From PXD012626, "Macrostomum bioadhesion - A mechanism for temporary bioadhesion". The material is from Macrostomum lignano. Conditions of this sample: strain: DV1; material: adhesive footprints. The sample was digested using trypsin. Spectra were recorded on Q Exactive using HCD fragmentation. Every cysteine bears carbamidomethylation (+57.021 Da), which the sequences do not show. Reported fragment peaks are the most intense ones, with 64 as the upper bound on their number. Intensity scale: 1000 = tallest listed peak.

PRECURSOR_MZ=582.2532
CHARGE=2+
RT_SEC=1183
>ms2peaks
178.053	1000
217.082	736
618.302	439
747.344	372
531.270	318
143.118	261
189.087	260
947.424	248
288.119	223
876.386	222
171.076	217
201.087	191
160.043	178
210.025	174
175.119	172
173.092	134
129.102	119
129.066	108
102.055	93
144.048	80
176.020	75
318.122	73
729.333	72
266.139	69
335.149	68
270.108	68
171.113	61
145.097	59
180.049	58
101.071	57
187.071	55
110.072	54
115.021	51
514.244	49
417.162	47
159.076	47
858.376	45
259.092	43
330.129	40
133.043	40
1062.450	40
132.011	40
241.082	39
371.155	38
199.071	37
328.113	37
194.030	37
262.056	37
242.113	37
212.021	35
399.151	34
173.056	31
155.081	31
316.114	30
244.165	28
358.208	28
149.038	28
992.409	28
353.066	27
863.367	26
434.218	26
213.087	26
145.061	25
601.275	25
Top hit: TDAEESPVCR, confident
Molecular formula: C45H74N14O20S | Matched intensity: 58% | Bond coverage: 9 of 9 | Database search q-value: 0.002 | Precursor neutral mass: 1162.492 Da
Matched peaks: 175.119 (y1) | 335.149 (y2) | 434.218 (y3) | 531.270 (y4) | 618.302 (y5) | 747.344 (y6) | 876.386 (y7) | 947.424 (y8) | 1062.450 (y9) | 217.082 (b2) | 288.119 (b3) | 417.162 (b4) | 318.122 (y2-17) | 514.244 (y4-17) | 601.275 (y5-17) | 729.333 (y6-18) | 858.376 (y7-18) | 199.071 (b2-18) | 270.108 (b3-18) | 399.151 (b4-18) | 189.087 (a2) | 159.076 (internal DA-28) | 173.092 (internal AE-28) | 187.071 (internal DA) | 201.087 (internal AE) | 241.082 (internal EE-18) | 259.092 (internal EE) | 316.114 (internal DAE) | 330.129 (internal AEE) | 102.055 (imm E) | 133.043 (imm C(cam))